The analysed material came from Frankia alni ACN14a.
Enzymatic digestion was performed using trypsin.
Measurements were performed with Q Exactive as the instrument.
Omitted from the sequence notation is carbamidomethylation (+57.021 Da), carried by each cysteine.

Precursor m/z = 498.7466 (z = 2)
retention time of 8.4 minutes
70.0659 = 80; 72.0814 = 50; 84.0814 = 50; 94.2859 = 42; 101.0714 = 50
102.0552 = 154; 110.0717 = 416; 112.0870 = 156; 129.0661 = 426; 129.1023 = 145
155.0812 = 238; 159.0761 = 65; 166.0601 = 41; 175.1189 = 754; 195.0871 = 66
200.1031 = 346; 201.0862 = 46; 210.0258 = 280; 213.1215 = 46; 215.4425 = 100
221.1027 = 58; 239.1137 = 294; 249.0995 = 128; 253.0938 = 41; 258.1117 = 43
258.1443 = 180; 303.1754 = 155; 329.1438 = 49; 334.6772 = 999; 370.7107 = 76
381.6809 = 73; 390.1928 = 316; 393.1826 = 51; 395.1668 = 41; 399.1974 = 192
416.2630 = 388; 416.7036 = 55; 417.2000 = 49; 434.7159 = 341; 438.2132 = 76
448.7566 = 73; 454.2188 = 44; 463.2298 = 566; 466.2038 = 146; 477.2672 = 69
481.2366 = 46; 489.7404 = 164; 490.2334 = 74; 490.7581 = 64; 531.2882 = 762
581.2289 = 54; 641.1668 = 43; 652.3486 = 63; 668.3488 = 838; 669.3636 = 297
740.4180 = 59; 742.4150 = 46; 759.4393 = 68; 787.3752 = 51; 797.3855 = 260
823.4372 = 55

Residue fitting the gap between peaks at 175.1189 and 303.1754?
A residue mass of 128.0586, that of glutamine (Q), matches the observed gap of 128.0565.

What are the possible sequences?
1) AGAEHDLQR (0.99)

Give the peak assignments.
101.0714 a2, 102.0552 imm(E), 110.0717 imm(H), 112.0870 imm(R-NH3), 129.0661 b2, 175.1189 y1, 200.1031 b3, 201.0862 internal AE, 253.0938 internal HD, 303.1754 y2, 329.1438 b4, 334.6772 y5²⁺, 390.1928 y6-H2O²⁺, 395.1668 internal GAEH, 399.1974 y6²⁺, 416.2630 y3, 434.7159 y7²⁺, 454.2188 y8-H2O²⁺, 463.2298 y8²⁺, 466.2038 b5, 489.7404 parent-H2O²⁺, 490.2334 parent-NH3²⁺, 531.2882 y4, 581.2289 b6, 668.3488 y5, 797.3855 y6